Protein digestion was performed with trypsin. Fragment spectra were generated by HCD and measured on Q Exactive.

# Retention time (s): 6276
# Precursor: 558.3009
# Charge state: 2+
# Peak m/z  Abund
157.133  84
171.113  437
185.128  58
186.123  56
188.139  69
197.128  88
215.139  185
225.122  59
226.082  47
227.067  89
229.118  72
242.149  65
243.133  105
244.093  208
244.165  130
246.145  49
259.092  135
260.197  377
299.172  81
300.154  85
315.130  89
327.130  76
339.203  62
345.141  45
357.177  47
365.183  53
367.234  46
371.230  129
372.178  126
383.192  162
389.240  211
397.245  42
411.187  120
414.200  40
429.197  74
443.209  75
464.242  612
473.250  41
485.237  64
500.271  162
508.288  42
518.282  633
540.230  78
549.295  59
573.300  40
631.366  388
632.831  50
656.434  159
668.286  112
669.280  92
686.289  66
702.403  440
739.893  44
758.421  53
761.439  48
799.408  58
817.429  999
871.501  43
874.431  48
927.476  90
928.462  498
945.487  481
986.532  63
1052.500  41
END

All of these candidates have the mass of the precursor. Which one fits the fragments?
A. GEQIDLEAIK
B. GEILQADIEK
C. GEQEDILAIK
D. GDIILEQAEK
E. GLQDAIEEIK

E, sequence GLQDAIEEIK.

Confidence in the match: 99%
Peak labels: 260.197 -> y2+, 389.240 -> y3+, 518.282 -> y4+, 631.366 -> y5+, 702.403 -> y6+, 817.429 -> y7+, 945.487 -> y8+, 473.250 -> y8++, 171.113 -> b2+, 299.172 -> b3+, 414.200 -> b4+, 485.237 -> b5+, 371.230 -> y3-H2O+, 500.271 -> y4-H2O+, 927.476 -> y8-H2O+, 928.462 -> y8-NH3+, 464.242 -> y8-H2O++, 549.295 -> prec-H2O++, 157.133 -> int. AI-CO, 185.128 -> int. AI, 215.139 -> int. IE-CO, 225.122 -> int. IE-H2O, 242.149 -> int. LQ, 243.133 -> int. IE, 244.093 -> int. QD, 259.092 -> int. EE, 300.154 -> int. DAI, 315.130 -> int. QDA, 357.177 -> int. LQD, 372.178 -> int. IEE, 429.197 -> int. DAIE